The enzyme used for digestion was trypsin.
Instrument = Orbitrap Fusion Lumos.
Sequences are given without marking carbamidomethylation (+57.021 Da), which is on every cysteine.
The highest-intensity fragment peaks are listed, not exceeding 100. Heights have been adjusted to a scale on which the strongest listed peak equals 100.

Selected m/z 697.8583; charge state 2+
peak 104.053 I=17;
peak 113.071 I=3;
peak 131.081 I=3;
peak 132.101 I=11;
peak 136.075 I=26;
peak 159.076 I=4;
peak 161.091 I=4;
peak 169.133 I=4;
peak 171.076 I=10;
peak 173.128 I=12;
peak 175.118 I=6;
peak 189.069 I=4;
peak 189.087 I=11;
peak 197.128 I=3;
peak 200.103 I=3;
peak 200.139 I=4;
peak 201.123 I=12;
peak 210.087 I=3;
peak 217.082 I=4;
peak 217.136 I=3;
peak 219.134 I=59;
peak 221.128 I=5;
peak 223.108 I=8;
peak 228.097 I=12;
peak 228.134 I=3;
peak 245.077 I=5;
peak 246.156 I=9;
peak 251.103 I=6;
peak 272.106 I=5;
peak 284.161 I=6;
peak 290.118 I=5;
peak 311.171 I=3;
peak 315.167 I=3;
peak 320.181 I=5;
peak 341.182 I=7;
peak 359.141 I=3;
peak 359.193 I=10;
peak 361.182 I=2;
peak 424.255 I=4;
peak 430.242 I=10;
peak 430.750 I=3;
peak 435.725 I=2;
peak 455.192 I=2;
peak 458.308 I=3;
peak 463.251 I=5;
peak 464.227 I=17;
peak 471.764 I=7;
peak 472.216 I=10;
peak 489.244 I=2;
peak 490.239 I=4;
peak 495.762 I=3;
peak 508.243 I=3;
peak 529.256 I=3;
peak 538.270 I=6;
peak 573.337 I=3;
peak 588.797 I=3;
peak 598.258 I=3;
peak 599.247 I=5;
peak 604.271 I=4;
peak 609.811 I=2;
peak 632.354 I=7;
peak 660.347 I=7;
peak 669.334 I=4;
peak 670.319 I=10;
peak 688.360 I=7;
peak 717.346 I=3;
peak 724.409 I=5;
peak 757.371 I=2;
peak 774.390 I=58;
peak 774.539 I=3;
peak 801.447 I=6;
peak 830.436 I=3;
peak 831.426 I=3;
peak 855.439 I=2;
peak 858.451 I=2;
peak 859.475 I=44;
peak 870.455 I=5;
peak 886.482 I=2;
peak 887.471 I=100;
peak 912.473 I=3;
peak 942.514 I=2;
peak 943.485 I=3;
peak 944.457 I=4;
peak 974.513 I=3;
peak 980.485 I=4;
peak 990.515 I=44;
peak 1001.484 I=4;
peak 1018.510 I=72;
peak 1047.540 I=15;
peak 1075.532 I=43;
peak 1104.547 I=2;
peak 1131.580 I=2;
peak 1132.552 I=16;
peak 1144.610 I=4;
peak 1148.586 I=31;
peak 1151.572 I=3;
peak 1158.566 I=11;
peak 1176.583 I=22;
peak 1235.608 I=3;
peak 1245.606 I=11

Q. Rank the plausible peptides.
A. YSGRPVNLMGTSL
Certainty: firm

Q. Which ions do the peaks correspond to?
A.
887.471	b8
1018.510	b9
219.134	y2
774.390	b7
859.475	a8
990.515	a9
1075.532	b10
1148.586	a11
136.075	immonium Y
1176.583	b11
464.227	b4
104.053	immonium M
1047.540	a10
201.123	y2-H2O
132.101	y1
189.087	int. TS
1158.566	b11-H2O
1245.606	b12-H2O
171.076	int. TS-H2O
359.193	y4-H2O
223.108	a2
660.347	b6
632.354	a6
251.103	b2
538.270	b10++
870.455	b8-NH3
290.118	int. MGT
320.181	y3
272.106	int. MGT-H2O
1144.610	y11
169.133	int. PV-CO
1001.484	b9-NH3
161.091	int. TS-CO
200.139	int. NL-CO
424.255	int. PVNL
189.069	int. MG
159.076	int. GT
311.171	int. PVN
228.134	int. NL
588.797	b11++
508.243	y5
197.128	int. PV
131.081	int. GT-CO
435.725	b8-NH3++

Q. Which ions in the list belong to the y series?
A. y1, y2, y3, y5 and y11.

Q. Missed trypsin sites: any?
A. None present.

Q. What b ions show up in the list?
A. b2, b4, b6, b7, b8, b9, b10 and b11.

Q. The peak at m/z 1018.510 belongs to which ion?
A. At m/z 1018.510: b9, corresponding to the first 9 residues (YSGRPVNLM), charge 1+.